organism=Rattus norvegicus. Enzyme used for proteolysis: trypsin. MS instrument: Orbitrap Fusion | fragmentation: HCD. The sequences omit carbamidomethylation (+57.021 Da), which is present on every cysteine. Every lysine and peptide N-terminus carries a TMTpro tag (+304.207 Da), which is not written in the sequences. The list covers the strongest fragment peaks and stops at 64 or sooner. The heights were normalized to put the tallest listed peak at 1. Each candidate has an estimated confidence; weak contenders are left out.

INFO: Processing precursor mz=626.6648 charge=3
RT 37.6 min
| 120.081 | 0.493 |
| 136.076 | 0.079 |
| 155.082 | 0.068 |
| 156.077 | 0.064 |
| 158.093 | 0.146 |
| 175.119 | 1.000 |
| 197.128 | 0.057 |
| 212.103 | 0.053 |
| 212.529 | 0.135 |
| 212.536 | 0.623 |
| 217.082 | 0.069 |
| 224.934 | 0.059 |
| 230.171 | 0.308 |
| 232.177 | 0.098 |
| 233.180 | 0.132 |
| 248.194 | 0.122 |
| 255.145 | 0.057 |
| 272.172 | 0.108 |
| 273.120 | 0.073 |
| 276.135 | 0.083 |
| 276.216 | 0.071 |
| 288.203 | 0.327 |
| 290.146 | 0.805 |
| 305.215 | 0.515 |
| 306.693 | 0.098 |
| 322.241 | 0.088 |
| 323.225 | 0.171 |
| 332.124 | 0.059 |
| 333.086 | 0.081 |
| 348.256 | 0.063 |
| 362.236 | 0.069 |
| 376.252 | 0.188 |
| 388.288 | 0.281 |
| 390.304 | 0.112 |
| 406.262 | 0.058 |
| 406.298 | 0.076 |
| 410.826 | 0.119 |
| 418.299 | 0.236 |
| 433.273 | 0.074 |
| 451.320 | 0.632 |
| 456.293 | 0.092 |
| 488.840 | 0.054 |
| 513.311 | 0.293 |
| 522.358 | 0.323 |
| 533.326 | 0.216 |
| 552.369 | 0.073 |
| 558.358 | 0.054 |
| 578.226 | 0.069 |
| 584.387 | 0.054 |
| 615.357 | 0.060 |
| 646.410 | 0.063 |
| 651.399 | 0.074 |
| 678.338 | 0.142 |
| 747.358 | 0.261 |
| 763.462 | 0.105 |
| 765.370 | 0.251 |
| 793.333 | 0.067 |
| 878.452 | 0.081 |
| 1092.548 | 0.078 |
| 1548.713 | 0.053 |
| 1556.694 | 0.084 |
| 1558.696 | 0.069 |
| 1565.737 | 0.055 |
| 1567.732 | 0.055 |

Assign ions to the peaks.
m/z 451.320: y1 +K
m/z 522.358: y2 +A
m/z 651.399: y3 +E
m/z 362.236: b1 +G
m/z 678.338: b4 +SND
m/z 765.370: b5 +S
m/z 878.452: b6 +I
m/z 747.358: b5-H2O
m/z 120.081: imm(F)
m/z 305.215: whole tag

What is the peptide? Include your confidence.
GSNDSIFDSEAK
Conf.: 0.99

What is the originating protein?
Phosphatidylinositol transfer protein, cytoplasmic 1 (Pitpnc1, A0A8I6A182), residues 118 to 129.

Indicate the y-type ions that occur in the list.
y1, y2 and y3.

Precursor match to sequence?
+3.3 ppm, based on a calculated m/z of 626.6627.